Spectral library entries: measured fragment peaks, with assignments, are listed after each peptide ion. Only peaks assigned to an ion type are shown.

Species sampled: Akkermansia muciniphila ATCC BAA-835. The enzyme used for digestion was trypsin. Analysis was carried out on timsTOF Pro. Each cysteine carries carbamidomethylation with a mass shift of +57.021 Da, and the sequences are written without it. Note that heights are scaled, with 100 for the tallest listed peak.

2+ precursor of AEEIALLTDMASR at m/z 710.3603
298.209 7 internal IAL
330.128 59 b3
372.176 6 internal EEI
415.217 12 a4
427.252 5 internal EIAL
443.210 33 b4
464.224 14 y4
514.249 53 b5
579.255 28 y5
599.338 11 a6
610.317 4 y11^2
610.818 5 y11^2 isotope
627.330 52 b6
662.282 7 y6-18
680.299 100 y6
740.414 12 b7
793.383 90 y7
888.456 4 y8-18
906.467 68 y8
977.508 54 y9
1090.584 13 y10
Estimated confidence: very strong, 99%

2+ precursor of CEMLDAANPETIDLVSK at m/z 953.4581
234.147 7 y2
446.297 9 y4
561.321 35 y5
629.339 13 y12^2
674.407 11 y6
743.394 8 y14^2
808.913 6 y15^2
888.314 31 b8-17
1001.549 100 y9
1115.594 25 y10
1186.623 14 y11
Estimated confidence: strong, 90%

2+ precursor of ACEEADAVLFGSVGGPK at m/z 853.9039
232.074 7 b2
301.186 5 y3
330.127 10 internal EEA
358.208 12 y4
361.117 18 b3
419.121 13 internal CEE
457.275 12 y5
462.164 5 a4
490.159 38 b4
533.202 11 a5
544.304 11 y6
561.196 18 b5
601.327 67 y7
658.209 15 b6-18
676.222 35 b6
719.262 10 a7
729.250 11 b7-18
747.259 45 b7
748.396 86 y8
818.329 10 a8
828.317 7 b8-18
846.325 32 b8
861.479 100 y9
959.410 13 b9
960.547 37 y10
1031.583 30 y11
1146.615 24 y12
1217.652 11 y13
1475.734 5 y15
1617.764 5 y16-18
1635.756 6 y16
1706.801 22 parent
Estimated confidence: very strong, 99%